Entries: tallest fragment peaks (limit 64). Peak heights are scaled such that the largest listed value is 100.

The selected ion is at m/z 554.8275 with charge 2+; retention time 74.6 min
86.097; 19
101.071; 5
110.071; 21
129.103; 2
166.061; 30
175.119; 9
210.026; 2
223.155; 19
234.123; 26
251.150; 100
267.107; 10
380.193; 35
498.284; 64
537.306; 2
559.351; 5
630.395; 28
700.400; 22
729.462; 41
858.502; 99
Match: LHEVAATVLR
Probability: 0.99
Alternatives: none in contention
Mods: none | Precursor error: +0.4 ppm | Matched intensity: 83% | Bonds covered: 6 of 9 | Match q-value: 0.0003 | Protein match: Aminoglycoside phosphotransferase domain-containing protein (PP_4684, Q88DY4) | Organism: Pseudomonas putida | Measured neutral mass: 1107.640 Da
Explained peaks:
86.097: imm L/I
110.071: imm H
175.119: y1
223.155: a2
251.150: b2
267.107: internal HE
380.193: b3
498.284: y9^2
559.351: y5
630.395: y6
729.462: y7
858.502: y8

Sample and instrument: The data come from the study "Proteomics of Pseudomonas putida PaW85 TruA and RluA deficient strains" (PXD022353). The sample analysed here came from Pseudomonas putida KT2440. The sample: strain: PaW85 (KT2440 isogenic); material: whole cells; genotype: truA deletion; medium: M9 glucose + casamino acids; time: mid-log phase. Protein digestion was performed with trypsin. Acquisition was done on LTQ Orbitrap XL.